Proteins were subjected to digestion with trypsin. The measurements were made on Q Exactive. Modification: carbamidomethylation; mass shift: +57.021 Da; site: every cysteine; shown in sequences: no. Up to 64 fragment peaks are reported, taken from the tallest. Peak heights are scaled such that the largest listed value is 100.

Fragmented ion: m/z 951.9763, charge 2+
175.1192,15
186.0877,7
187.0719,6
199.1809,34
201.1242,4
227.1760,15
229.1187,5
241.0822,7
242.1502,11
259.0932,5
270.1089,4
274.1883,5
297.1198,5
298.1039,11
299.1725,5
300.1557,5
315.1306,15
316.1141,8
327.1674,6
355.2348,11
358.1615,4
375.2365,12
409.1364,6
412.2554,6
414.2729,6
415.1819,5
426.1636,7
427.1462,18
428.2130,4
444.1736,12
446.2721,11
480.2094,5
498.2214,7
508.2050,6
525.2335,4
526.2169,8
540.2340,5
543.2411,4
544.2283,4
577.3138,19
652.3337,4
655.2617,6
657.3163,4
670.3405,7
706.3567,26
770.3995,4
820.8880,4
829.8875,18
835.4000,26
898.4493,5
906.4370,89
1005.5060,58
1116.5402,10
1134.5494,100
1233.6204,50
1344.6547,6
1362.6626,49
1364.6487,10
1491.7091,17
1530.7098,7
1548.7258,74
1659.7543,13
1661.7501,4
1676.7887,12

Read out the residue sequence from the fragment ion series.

Converting the precursor at m/z 951.9763 (2+) to neutral mass gives 1901.938 Da.

y ladder from the C-terminus, baseline water + proton = 19.018:
y1 175.1192: +156.1014 = R
y2 274.1883: +99.0691 = V
y3 375.2365: +101.0482 = T
y4 446.2721: +71.0356 = A
y5 577.3138: +131.0417 = M
y6 706.3567: +129.0429 = E
y7 835.4000: +129.0433 = E
y8 906.4370: +71.0370 = A
y9 1005.5060: +99.0690 = V
y10 1134.5494: +129.0434 = E
y11 1233.6204: +99.0710 = V
y12 1362.6626: +129.0422 = E
y13 1491.7091: +129.0465 = E
y14 1548.7258: +57.0167 = G
y15 1676.7887: +128.0629 = Q
The gap from the last y ion to the whole peptide (MH+) is 226.16, which corresponds to possibly L/I + L/I

b ladder (N-terminus first), start = proton (1.007):
b2 227.1760: +226.1687 = possibly L/I + L/I
b3 355.2348: +128.0588 = Q
b4 412.2554: +57.0206 = G
b6 670.3405: +258.0851 = possibly E + E
b8 898.4493: +228.1088 = possibly D + L/I, or E + V, or M + P

Putting the steps together: [226.1687]QGEEVEVAEEMATVR. This is not a full sequence.

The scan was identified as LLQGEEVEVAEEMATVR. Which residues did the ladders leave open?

226.1687 = LL (calculated 226.168)
Its calculated mass is 1901.940 Da, and the precursor gives 1901.938.

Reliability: 99%
Marked peaks: y1 175.1192, y2 274.1883, y3 375.2365, y4 446.2721, y5 577.3138, y6 706.3567, y7 835.4000, y8 906.4370, y9 1005.5060, y10 1134.5494, y11 1233.6204, y12 1362.6626, y13 1491.7091, y14 1548.7258, y15 1676.7887, b2 227.1760, b3 355.2348, b4 412.2554, b6 670.3405, b8 898.4493, y10-H2O 1116.5402, y12-H2O 1344.6547, y14-H2O 1530.7098, y15-NH3 1659.7543, y15-H2O++ 829.8875, b6-H2O 652.3337, a2 199.1809, int QG 186.0877, int GE 187.0719, int TV 201.1242, int EV 229.1187, int EE-H2O 241.0822, int LQ 242.1502, int EE 259.0932, int QGE-H2O 297.1198, int GEE-H2O 298.1039, int LQG 299.1725, int EVA 300.1557, int QGE 315.1306, int GEE 316.1141, int EEV 358.1615, int GEEV 415.1819, int LQGE 428.2130, int QGEE 444.1736